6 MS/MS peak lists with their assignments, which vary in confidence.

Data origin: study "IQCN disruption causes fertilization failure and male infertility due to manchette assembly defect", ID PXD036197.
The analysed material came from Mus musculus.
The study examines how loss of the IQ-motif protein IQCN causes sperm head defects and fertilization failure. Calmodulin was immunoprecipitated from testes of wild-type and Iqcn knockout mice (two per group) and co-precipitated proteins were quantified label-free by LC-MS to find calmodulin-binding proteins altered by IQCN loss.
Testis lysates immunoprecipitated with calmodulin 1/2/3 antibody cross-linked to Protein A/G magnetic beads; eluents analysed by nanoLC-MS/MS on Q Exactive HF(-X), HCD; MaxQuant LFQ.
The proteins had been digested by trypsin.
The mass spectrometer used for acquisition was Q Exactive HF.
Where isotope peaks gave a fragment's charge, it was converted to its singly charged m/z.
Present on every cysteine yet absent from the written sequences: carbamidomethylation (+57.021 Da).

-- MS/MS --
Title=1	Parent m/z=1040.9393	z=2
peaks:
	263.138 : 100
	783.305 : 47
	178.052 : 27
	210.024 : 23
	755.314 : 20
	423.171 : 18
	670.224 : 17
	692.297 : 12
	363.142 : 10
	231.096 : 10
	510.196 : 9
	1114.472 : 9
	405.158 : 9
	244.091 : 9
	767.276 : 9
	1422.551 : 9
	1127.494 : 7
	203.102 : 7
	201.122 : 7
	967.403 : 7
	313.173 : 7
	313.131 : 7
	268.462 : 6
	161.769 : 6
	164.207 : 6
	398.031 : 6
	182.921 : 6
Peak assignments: internal VT 201.122 | internal TT 203.102 | internal TE 231.096 | internal DQ 244.091 | y2 263.138 | b3-18 363.142 | y3-18 405.158 | y3 423.171 | b4 510.196 | b5 670.224 | a6 755.314 | b6 783.305 | b8 967.403 | b9 1114.472
Peptide call: HDQECLPSFVTTENCPF
ID confidence: 0.90
PTMs: only the fixed ones

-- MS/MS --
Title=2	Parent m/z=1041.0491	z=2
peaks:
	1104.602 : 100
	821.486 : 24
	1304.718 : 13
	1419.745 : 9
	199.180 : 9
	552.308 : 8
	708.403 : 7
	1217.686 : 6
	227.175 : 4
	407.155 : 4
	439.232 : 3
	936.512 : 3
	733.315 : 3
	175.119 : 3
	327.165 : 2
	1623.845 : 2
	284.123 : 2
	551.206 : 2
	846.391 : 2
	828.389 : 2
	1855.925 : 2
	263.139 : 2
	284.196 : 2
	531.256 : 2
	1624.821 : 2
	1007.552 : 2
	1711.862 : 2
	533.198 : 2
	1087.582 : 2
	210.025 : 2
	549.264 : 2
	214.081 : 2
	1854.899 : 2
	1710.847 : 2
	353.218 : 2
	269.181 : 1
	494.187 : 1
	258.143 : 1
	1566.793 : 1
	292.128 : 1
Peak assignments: y1 175.119 | a2 199.180 | b2 227.175 | internal IGS 258.143 | internal PAD 284.123 | b3 284.196 | internal SGF 292.128 | b4-18 353.218 | internal SGFD 407.155 | y3 439.232 | y4 552.308 | y6 708.403 | y7 821.486 | b9-18 846.391 | y8 936.512 | y9 1007.552 | y10-17 1087.582 | y10 1104.602 | y11 1217.686 | y12 1304.718 | y13 1419.745 | y14 1566.793 | y15 1623.845 | y16 1710.847 | y16+i 1711.862 | y18 1854.899
Peptide call: IIGSSGFDSIPADLGVLYTR
ID confidence: 0.99
PTMs: none

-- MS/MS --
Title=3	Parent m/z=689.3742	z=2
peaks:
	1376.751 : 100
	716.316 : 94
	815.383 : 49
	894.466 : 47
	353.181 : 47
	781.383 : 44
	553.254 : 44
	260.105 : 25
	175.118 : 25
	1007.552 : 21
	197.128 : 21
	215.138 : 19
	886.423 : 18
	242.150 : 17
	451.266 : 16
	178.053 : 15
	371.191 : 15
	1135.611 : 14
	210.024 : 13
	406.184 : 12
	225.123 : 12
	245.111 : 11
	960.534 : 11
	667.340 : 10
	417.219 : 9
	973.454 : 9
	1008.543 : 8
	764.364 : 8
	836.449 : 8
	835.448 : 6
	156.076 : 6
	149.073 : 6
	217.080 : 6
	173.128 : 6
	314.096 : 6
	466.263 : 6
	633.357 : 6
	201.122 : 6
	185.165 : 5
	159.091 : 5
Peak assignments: y1 175.118 | a2 215.138 | b2-18 225.123 | b3-18 353.181 | b3 371.191 | y3 451.266 | b4-18 466.263 | y5 667.340 | y6-17 764.364 | y6 781.383 | y7 894.466 | y8 1007.552 | y9 1135.611
Peptide call: ELQLLNTDYLR
ID confidence: 0.99
PTMs: none

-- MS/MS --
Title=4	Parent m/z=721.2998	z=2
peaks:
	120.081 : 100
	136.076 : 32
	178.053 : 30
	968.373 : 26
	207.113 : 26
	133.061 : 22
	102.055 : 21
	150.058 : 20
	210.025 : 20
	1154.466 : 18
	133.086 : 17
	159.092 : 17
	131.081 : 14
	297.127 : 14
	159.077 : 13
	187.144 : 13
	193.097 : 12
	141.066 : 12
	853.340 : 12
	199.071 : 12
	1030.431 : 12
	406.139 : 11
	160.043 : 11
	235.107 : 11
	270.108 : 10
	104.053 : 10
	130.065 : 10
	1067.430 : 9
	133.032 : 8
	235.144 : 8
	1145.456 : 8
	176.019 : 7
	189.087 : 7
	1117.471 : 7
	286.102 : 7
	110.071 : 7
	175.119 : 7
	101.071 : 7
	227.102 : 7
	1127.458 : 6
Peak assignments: a1 102.055 | a2 189.087 | b2-18 199.071 | b3-18 270.108 | y8 968.373 | y9 1067.430 | y10 1154.466
Peptide call: ESASVSSTCEPCK
ID confidence: 0.80
Runners-up: none of these (0.20)

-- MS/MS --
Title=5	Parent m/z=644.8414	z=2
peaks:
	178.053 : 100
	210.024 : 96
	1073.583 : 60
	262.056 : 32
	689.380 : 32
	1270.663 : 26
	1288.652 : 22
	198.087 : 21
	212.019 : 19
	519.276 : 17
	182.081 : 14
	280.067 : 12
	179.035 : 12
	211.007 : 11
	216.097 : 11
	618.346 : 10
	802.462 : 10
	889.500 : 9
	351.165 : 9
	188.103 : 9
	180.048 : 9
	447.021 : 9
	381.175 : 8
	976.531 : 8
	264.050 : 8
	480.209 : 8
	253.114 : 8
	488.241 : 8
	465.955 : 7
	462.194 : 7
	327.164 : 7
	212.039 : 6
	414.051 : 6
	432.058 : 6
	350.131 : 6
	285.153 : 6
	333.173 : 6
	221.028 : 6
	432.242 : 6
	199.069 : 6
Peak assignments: a2 188.103 | b2-18 198.087 | b2-17 199.069 | b2 216.097 | a3 285.153 | y3 333.173 | y4 432.242 | y5 519.276 | y6 618.346 | y7 689.380 | y8 802.462 | y9 889.500 | y10 976.531 | y11 1073.583
Peptide call: QSPSSLAVSVGEK
ID confidence: 0.99
PTMs: none

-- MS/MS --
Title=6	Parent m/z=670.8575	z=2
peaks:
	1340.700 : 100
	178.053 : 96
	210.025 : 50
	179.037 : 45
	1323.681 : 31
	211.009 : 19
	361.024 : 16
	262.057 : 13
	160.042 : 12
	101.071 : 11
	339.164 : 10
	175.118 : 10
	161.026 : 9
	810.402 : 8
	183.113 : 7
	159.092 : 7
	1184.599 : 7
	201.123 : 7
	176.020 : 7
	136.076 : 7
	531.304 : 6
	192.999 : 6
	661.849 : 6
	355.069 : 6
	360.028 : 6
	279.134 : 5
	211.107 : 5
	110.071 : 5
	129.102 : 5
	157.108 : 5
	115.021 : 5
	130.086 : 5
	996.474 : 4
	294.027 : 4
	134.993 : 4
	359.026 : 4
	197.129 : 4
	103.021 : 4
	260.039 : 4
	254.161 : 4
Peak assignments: immonium Q 101.071 | y1-18 157.108 | immonium W 159.092 | y1 175.118 | b2 254.161 | y4 531.304 | parent-18^2 661.849 | b7 810.402 | b8 996.474 | y10 1184.599 | parent 1340.700
Peptide call: RPEQGLEWIGR
ID confidence: 0.75
Runners-up: none of these (0.25)